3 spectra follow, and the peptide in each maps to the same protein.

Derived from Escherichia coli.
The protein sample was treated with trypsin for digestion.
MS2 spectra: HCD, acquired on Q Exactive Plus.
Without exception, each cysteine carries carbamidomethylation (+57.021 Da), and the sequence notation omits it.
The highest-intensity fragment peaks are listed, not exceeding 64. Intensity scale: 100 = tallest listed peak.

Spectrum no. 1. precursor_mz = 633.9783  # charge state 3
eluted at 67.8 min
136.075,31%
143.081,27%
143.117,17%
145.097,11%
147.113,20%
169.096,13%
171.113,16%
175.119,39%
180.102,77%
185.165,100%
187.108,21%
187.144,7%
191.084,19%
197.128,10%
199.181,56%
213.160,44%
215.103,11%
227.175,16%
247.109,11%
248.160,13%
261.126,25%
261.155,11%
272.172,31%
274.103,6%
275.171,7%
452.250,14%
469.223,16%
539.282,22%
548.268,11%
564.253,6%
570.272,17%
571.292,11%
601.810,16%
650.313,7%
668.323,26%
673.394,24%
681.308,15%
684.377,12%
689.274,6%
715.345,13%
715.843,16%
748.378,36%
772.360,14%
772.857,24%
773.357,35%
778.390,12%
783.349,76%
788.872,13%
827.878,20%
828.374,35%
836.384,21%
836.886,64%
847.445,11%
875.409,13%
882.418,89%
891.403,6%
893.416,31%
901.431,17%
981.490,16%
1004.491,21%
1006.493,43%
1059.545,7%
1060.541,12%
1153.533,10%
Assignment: VITASDSSGTVVDESGFTK, 99%
Fragment matches: 147.11 -> y1; 185.17 -> a2; 213.16 -> b2; 248.16 -> y2; 274.10 -> int(ASD); 452.25 -> y4; 539.28 -> y5; 650.31 -> y6-H2O; 668.32 -> y6; 783.35 -> y7; 882.42 -> y8; 901.43 -> b10-H2O; 981.49 -> y9

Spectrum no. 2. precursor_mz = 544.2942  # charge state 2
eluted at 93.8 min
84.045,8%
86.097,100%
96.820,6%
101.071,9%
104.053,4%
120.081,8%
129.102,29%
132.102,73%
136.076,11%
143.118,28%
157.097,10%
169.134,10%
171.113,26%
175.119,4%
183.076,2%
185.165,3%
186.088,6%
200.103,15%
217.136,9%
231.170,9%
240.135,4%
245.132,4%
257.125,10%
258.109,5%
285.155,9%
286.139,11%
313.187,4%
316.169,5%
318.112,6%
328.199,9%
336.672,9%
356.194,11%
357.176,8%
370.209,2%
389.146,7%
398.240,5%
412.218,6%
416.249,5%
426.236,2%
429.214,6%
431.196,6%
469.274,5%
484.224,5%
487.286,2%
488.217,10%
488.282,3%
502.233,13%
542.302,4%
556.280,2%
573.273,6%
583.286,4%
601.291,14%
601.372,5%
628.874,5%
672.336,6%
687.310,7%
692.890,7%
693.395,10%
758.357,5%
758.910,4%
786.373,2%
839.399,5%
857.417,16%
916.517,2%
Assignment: VADAMLAQGVI, 99%
Fragment matches: 84.05 -> immonium Q-NH3; 86.10 -> immonium L/I; 101.07 -> immonium Q; 104.05 -> immonium M; 129.10 -> int(GV-CO); 132.10 -> y1; 143.12 -> a2; 157.10 -> int(GV); 171.11 -> b2; 186.09 -> int(QG); 200.10 -> int(AQ); 217.14 -> int(ML-CO); 231.17 -> y2; 245.13 -> int(ML); 257.13 -> int(AQG); 258.11 -> int(ADA); 285.16 -> int(QGV); 286.14 -> b3; 313.19 -> int(LAQ); 316.17 -> int(AML); 318.11 -> int(DAM); 356.19 -> int(AQGV); 357.18 -> b4; 370.21 -> int(LAQG); 389.15 -> int(ADAM); 398.24 -> y4-H2O; 416.25 -> y4; 431.20 -> int(DAML); 487.29 -> y5; 488.22 -> b5; 583.29 -> b6-H2O; 672.34 -> b7; 839.40 -> b9-H2O; 857.42 -> b9

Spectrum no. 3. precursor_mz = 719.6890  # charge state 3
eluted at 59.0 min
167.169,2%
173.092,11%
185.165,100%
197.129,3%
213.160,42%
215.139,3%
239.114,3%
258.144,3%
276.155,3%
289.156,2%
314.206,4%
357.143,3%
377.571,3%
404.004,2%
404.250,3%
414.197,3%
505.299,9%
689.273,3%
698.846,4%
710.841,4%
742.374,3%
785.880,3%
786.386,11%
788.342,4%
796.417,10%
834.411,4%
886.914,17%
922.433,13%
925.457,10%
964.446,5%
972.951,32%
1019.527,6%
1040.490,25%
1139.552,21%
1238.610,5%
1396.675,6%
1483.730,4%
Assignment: VITASDSSGTVVDESGFTKEK, 99%
Fragment matches: 173.09 -> int(TA); 185.17 -> a2; 197.13 -> int(IT-H2O); 213.16 -> b2; 215.14 -> int(IT); 258.14 -> y2-H2O; 276.16 -> y2; 314.21 -> b3; 404.25 -> y3; 505.30 -> y4; 698.85 -> y13 2+; 742.37 -> y14 2+; 785.88 -> y15 2+; 796.42 -> y7; 886.91 -> y17 2+; 922.43 -> y18 2+; 925.46 -> y8; 964.45 -> y19-NH3 2+; 972.95 -> y19 2+; 1040.49 -> y9; 1139.55 -> y10; 1238.61 -> y11; 1396.68 -> y13; 1483.73 -> y14

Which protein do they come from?
NADP-specific glutamate dehydrogenase (gdhA, P00370).

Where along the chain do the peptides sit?
VITASDSSGTVVDESGFTK (258-276), VITASDSSGTVVDESGFTKEK (258-278), VADAMLAQGVI (437-447).

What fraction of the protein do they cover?
Sequence coverage is 7% (32 of 447 residues).